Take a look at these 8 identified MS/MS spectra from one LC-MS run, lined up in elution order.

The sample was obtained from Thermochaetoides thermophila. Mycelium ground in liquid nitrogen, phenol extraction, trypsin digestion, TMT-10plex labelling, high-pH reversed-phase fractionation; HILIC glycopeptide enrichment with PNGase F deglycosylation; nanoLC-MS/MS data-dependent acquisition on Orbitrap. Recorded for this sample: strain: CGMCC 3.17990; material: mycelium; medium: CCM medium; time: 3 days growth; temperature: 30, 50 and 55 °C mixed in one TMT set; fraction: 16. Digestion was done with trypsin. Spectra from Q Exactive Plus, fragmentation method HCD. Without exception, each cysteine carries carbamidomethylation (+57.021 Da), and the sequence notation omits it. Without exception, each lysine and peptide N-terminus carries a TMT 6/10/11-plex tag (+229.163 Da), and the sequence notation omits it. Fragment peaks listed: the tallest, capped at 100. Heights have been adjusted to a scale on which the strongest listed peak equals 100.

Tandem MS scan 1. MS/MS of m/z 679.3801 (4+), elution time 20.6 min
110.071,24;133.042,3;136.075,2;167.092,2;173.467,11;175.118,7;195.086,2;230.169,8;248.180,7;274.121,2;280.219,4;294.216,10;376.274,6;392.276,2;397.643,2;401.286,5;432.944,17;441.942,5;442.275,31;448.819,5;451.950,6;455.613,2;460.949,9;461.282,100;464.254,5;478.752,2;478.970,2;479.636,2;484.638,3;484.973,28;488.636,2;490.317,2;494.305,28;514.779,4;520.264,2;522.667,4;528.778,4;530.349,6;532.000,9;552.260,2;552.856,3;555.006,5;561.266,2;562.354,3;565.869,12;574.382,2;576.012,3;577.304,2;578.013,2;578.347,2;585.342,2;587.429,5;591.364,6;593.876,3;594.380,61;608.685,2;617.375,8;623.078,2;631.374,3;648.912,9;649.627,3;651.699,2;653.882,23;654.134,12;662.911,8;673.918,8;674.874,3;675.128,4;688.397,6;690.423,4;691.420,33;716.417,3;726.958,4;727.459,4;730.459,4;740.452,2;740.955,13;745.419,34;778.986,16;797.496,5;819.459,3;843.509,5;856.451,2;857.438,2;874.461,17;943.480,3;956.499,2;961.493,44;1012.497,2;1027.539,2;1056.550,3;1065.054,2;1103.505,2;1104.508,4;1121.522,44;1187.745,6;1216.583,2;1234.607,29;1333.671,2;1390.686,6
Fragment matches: imm(H) at 110.071; imm(C(cam)) at 133.042; imm(Y) at 136.075; internal-GH-CO at 167.092; y1+ at 175.118; internal-GH at 195.086; intact tag at 230.169; internal-IC at 274.121; b1++ at 294.216; b3++ at 392.276; y3+ at 401.286; b8+++ at 442.275; b4++ at 448.819; b9+++ at 461.282; b10+++ at 494.305; b5++ at 530.349; b11+++ at 532.000; y10-H2O++ at 552.260; y10++ at 561.266; b6++ at 565.869; b12+++ at 585.342; b1+ at 587.429; b7++ at 594.380; y5+ at 631.374; b8++ at 662.911; prec-H2O++++ at 674.874; prec-NH3++++ at 675.128; y6+ at 688.397; b9++ at 691.420; b10++ at 740.955; y7+ at 745.419; b11++ at 797.496; y8-H2O+ at 856.451; y8-NH3+ at 857.438; y8+ at 874.461; y9-H2O+ at 943.480; y9+ at 961.493; y10-H2O+ at 1103.505; y10+ at 1121.522; b7+ at 1187.745; y11+ at 1234.607; y12+ at 1333.671; y13+ at 1390.686
Proposed peptide: KPVIYAGHGVICSEGGTELLR
Confidence: confident
Intensity explained: 67%

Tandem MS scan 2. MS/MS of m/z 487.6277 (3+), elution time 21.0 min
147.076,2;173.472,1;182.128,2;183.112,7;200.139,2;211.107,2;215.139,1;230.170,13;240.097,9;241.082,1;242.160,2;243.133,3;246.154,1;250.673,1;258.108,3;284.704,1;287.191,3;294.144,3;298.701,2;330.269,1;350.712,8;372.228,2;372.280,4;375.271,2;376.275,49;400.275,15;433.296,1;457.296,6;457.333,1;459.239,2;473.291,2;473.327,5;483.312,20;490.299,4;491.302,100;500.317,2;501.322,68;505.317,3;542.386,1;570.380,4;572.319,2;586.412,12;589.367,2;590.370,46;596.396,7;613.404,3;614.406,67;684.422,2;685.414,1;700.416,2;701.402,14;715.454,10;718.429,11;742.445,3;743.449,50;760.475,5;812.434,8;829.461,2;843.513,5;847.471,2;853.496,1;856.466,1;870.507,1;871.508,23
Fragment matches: internal-LT at 215.139; intact tag at 230.170; internal-EQ-H2O at 240.097; internal-LE at 243.133; y2++ at 246.154; internal-EQ at 258.108; b1+ at 287.191; y4-H2O++ at 350.712; a2+ at 372.280; y1+ at 376.275; b2+ at 400.275; y2-H2O+ at 473.291; a3+ at 473.327; b3-H2O+ at 483.312; y2+ at 491.302; b3+ at 501.322; a4+ at 586.412; y3+ at 590.370; b4-H2O+ at 596.396; b4+ at 614.406; y4-H2O+ at 700.416; y4-NH3+ at 701.402; a5+ at 715.454; y4+ at 718.429; b5+ at 743.449; y5-H2O+ at 829.461; a6+ at 843.513; y5+ at 847.471; b6-H2O+ at 853.496; b6+ at 871.508
Proposed peptide: GLTLEQVDK
Confidence: confident
Intensity explained: 87%

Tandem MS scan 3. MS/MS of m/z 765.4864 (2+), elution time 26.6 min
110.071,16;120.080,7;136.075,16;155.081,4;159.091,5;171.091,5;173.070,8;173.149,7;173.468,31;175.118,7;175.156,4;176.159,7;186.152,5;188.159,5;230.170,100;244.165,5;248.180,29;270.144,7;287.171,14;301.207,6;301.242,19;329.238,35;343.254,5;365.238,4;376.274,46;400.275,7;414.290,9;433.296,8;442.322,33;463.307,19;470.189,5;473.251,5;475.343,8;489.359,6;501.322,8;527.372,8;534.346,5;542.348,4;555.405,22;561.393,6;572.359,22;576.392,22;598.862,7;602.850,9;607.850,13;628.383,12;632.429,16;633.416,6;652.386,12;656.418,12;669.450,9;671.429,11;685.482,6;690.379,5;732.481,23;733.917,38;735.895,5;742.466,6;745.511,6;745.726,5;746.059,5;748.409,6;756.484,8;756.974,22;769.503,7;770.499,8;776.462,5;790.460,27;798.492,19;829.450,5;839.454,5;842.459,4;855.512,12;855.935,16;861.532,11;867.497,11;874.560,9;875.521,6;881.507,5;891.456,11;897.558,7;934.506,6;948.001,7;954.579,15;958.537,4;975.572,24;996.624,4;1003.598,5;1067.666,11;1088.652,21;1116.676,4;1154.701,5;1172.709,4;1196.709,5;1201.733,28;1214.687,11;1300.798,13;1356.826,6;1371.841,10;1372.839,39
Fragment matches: intact tag at 230.170; a1+ at 301.242; b1+ at 329.238; y1+ at 376.274; b2+ at 442.322; y2+ at 463.307; b3+ at 555.405; y3+ at 576.392; b4+ at 669.450; y5+ at 732.481; prec-H2O++ at 756.484; prec-NH3++ at 756.974; a5+ at 770.499; b5+ at 798.492; b6+ at 855.512; y6+ at 861.532; b7+ at 954.579; y7-NH3+ at 958.537; y7+ at 975.572; b8+ at 1067.666; y8+ at 1088.652; b9+ at 1154.701; y9+ at 1201.733
Proposed peptide: VLLNEGVLSK
Confidence: confident
Intensity explained: 42%

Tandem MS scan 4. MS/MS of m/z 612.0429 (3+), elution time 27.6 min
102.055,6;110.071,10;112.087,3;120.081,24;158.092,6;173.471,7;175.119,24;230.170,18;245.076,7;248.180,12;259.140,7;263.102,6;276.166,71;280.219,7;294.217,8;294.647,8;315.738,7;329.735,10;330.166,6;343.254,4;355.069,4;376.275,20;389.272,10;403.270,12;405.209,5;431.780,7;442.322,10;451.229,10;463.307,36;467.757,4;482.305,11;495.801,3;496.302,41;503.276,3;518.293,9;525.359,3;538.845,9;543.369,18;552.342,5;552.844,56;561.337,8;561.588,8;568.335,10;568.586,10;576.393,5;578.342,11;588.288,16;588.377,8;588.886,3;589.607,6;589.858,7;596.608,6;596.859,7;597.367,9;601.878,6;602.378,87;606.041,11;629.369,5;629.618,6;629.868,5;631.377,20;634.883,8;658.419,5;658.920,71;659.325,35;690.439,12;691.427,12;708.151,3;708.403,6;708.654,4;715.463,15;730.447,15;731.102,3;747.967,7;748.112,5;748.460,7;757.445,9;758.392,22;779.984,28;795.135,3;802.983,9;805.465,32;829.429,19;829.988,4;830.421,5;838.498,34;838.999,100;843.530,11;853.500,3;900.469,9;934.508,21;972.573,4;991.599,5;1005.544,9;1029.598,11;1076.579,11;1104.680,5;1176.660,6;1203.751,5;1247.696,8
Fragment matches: imm(E) at 102.055; imm(R-NH3) at 112.087; imm(F) at 120.081; y1-NH3+ at 158.092; y1+ at 175.119; intact tag at 230.170; y2-NH3+ at 259.140; y2+ at 276.166; b1++ at 294.217; b2++ at 329.735; b3++ at 403.270; y3+ at 405.209; b4++ at 431.780; b5++ at 496.302; y4+ at 518.293; b6++ at 552.844; b7++ at 602.378; prec-H2O+++ at 606.041; y5+ at 631.377; b8++ at 658.920; b9++ at 715.463; y6+ at 730.447; b10++ at 779.984; y7+ at 843.530; y8+ at 972.573; b5+ at 991.599; y9+ at 1029.598; b6+ at 1104.680; y10+ at 1176.660; b7+ at 1203.751; y11+ at 1247.696
Proposed peptide: KAFGELVLIETR
Confidence: confident
Intensity explained: 45%
Probable co-eluting peptide: LVTFDEAAVAHFER, 3+, precursor 611.99. Ions: b2+ at 442.322; y3+ at 451.229; b3+ at 543.369; y4+ at 588.288; y5+ at 659.325; b4+ at 690.439; y6+ at 758.392; b5+ at 805.465; y7+ at 829.429; y8+ at 900.469; b6+ at 934.508; b7+ at 1005.544; b8+ at 1076.579

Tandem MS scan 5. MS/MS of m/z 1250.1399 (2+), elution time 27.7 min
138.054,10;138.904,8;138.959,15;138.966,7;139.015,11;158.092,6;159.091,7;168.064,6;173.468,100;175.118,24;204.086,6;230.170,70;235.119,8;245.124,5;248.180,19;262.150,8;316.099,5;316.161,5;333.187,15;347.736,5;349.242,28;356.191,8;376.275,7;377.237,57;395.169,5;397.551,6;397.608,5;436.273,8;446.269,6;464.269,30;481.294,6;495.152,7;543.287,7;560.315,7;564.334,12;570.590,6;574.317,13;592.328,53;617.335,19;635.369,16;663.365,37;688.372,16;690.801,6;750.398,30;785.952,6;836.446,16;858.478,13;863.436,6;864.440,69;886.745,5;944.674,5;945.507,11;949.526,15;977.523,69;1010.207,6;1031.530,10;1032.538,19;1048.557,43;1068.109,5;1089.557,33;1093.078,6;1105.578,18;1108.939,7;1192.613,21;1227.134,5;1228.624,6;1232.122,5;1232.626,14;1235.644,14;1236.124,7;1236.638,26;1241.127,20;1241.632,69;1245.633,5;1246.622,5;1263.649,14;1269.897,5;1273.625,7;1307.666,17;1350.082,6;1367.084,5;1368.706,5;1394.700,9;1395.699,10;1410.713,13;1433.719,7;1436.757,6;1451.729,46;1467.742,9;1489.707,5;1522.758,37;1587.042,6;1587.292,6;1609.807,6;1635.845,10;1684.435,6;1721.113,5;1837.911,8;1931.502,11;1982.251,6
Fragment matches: y1-NH3+ at 158.092; y1+ at 175.118; intact tag at 230.170; y2-NH3+ at 245.124; y2+ at 262.150; y3-NH3+ at 316.161; y3+ at 333.187; a1+ at 349.242; internal-NLAG at 356.191; b1+ at 377.237; a2+ at 436.273; y4+ at 446.269; b2+ at 464.269; y5-NH3+ at 543.287; y5+ at 560.315; a3+ at 564.334; b3-H2O+ at 574.317; b3+ at 592.328; y6+ at 617.335; a4+ at 635.369; b4+ at 663.365; y7+ at 688.372; b5+ at 750.398; a6+ at 836.446; y9+ at 858.478; b6+ at 864.440; y10+ at 945.507; a7+ at 949.526; b7+ at 977.523; b8-NH3+ at 1031.530; y11+ at 1032.538; b8+ at 1048.557; y12+ at 1089.557; b9+ at 1105.578; b10+ at 1192.613; y13+ at 1236.638; prec-H2O++ at 1241.127; prec-NH3++ at 1241.632; b11-H2O+ at 1245.633; b11-NH3+ at 1246.622; b11+ at 1263.649; y14+ at 1307.666; y15+ at 1394.700; y15+ 13C at 1395.699; b12+ at 1410.713; y16-H2O+ at 1433.719; y16+ at 1451.729; b13+ at 1467.742; y17+ at 1522.758; y18+ at 1635.845
Proposed peptide: FSQASNLAGSAFGSSGLAGNIASR
Confidence: confident
Intensity explained: 71%

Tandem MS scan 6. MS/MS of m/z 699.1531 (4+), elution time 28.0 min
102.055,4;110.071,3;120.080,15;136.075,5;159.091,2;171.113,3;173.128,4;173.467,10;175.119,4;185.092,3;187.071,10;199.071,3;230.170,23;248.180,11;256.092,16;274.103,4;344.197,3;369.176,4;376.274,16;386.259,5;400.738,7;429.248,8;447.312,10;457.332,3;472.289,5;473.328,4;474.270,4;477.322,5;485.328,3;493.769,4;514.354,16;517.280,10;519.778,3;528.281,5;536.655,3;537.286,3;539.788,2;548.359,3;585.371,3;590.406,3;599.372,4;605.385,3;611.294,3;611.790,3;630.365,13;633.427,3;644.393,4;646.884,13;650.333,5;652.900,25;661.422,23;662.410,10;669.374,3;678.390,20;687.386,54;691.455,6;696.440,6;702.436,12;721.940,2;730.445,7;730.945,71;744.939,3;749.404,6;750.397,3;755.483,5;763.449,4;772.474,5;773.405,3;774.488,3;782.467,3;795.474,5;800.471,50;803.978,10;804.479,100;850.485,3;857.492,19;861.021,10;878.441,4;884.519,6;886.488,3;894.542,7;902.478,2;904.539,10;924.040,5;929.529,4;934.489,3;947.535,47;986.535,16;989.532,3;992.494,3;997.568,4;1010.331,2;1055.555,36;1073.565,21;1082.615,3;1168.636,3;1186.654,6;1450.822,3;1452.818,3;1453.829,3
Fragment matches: imm(E) at 102.055; imm(F) at 120.080; internal-LG at 171.113; internal-PS at 185.092; internal-GE at 187.071; intact tag at 230.170; internal-GES-H2O at 256.092; internal-GES at 274.103; y1+ at 376.274; y2+ at 447.312; internal-VK at 457.332; y8++ at 474.270; internal-GVK at 514.354; b3+ at 517.280; y12+++ at 536.655; y3+ at 548.359; y4+ at 605.385; b4+ at 630.365; y5-H2O+ at 644.393; y9++ at 652.900; internal-FGVK at 661.422; b5-H2O+ at 669.374; b5+ at 687.386; y10++ at 702.436; y11-H2O++ at 721.940; y11++ at 730.945; y6+ at 763.449; a6+ at 772.474; b6-H2O+ at 782.467; y12-H2O++ at 795.474; b6+ at 800.471; y12++ at 804.479; y7+ at 850.485; b7+ at 857.492; y13++ at 861.021; y14++ at 904.539; b14++ at 924.040; y8-H2O+ at 929.529; y8+ at 947.535; b8+ at 986.535; y16++ at 997.568; b9-H2O+ at 1055.555; b9+ at 1073.565; y18++ at 1082.615; b10-H2O+ at 1168.636; b10+ at 1186.654
Proposed peptide: ASELGLGESIFGVKPSTGGTAK
Confidence: confident
Intensity explained: 73%

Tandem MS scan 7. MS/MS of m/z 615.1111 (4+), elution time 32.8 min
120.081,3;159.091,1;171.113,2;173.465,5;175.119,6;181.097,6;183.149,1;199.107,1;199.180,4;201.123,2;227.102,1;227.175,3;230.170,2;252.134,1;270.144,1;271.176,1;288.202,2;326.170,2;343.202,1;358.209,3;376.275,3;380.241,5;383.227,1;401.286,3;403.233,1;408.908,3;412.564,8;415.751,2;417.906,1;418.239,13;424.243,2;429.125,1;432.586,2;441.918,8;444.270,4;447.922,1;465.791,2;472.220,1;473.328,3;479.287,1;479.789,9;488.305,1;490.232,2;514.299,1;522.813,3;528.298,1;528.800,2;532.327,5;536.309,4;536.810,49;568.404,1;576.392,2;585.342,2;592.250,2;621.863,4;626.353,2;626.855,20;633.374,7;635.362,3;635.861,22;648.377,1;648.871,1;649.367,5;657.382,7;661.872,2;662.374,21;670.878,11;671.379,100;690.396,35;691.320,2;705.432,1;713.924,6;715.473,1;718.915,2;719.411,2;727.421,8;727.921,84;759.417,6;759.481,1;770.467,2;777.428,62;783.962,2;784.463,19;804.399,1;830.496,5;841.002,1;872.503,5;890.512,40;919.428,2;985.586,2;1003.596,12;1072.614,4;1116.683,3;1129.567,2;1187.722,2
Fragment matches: internal-PT-CO at 171.113; y1+ at 175.119; internal-PT-H2O at 181.097; internal-PT at 199.107; internal-LL-CO at 199.180; internal-LS at 201.123; internal-LL at 227.175; intact tag at 230.170; internal-PTA-H2O at 252.134; internal-PTA at 270.144; y2-NH3+ at 271.176; y2+ at 288.202; b3++ at 380.241; internal-PTAL at 383.227; y3+ at 401.286; b4++ at 444.270; b5++ at 479.789; b6-NH3++ at 528.298; y4+ at 532.327; b6++ at 536.810; b7++ at 585.342; b8-H2O++ at 626.855; y5+ at 633.374; b8++ at 635.861; b9-H2O++ at 662.374; b9++ at 671.379; y6+ at 690.396; b10-H2O++ at 718.915; b10-NH3++ at 719.411; b10++ at 727.921; y7-H2O+ at 759.417; b3+ at 759.481; y7+ at 777.428; b11++ at 784.463; b12++ at 841.002; y8-H2O+ at 872.503; y8+ at 890.512; y9-H2O+ at 985.586; y9+ at 1003.596; b6+ at 1072.614; y10+ at 1116.683; y11+ at 1187.722
Proposed peptide: GKDQANPTALLLSGTMLLR
Confidence: confident
Intensity explained: 78%

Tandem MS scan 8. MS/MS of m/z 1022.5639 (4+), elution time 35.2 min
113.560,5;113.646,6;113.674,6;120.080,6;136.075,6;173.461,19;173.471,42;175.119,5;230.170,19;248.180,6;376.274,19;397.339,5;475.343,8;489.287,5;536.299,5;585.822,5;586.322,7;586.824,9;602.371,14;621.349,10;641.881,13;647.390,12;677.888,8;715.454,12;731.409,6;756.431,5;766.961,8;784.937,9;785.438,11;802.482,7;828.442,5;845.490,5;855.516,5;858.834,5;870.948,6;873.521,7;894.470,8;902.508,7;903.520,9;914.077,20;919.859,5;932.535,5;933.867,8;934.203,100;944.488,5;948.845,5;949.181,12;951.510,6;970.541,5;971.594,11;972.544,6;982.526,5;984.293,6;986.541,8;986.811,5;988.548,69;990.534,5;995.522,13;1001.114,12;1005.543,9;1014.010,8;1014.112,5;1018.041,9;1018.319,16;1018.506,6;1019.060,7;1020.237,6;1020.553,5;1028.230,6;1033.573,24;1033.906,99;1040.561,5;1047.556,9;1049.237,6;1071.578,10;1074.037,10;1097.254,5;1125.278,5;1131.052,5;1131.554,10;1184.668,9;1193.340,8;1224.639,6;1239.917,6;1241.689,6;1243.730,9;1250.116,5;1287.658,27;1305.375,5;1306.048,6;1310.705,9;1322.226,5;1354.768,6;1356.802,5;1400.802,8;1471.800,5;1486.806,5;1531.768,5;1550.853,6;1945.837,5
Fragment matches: y1+ at 175.119; intact tag at 230.170; b3+ at 489.287; b4+ at 602.371; b5+ at 715.454; b6+ at 802.482; b7-H2O+ at 855.516; y18+++ at 858.834; b7+ at 873.521; y14++ at 914.077; y20+++ at 934.203; b20+++ at 948.845; b20+++ 13C at 949.181; b8-H2O+ at 970.541; y15++ at 971.594; y21+++ at 972.544; b21+++ at 982.526; b8+ at 988.548; prec-NH3++++ at 1018.319; y23+++ at 1033.906; b23+++ at 1049.237; b17++ at 1131.052; b17++ 13C at 1131.554; y11+ at 1243.730; b11+ at 1287.658; y12+ at 1356.802; y20++ at 1400.802
Proposed peptide: SATLLSADPSDPEKCDDKLITSIINTLQVVR
Confidence: confident
Intensity explained: 46%